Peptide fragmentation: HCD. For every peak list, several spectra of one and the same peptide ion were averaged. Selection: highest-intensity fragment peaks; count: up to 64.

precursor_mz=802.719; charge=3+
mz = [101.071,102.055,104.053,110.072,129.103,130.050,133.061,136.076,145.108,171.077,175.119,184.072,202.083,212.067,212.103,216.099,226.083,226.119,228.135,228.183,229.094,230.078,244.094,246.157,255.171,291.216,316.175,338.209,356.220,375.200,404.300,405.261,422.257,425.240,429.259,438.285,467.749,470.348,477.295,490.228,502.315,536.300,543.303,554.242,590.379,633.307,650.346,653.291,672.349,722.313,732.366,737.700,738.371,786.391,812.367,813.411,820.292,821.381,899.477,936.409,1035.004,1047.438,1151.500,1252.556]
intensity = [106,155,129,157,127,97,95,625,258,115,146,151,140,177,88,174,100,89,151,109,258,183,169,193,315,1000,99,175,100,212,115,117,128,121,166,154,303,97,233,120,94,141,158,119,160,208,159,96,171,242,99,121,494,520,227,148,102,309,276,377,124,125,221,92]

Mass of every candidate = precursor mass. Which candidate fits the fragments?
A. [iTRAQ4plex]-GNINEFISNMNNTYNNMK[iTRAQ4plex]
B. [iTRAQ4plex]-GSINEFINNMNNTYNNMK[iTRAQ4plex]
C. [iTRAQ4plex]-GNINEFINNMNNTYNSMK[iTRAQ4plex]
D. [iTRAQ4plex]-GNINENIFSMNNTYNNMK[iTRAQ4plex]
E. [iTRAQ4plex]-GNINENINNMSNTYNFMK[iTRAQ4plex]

The answer is [iTRAQ4plex]-GNINENIFSMNNTYNNMK[iTRAQ4plex], option D. b and y ions matched: 9 for A, 5 for B, 7 for C, 11 for D and 8 for E.

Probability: 99%
Peak labels: 291.22 [y1]; 422.26 [y2]; 536.30 [y3]; 650.35 [y4]; 813.41 [y5]; 316.18 [b2]; 429.26 [b3]; 543.30 [b4]; 672.35 [b5]; 786.39 [b6]; 899.48 [b7]; 375.20 [int NIF]; 102.06 [immonium E]; 104.05 [immonium M]; 136.08 [immonium Y]; 145.11 [cleaved tag]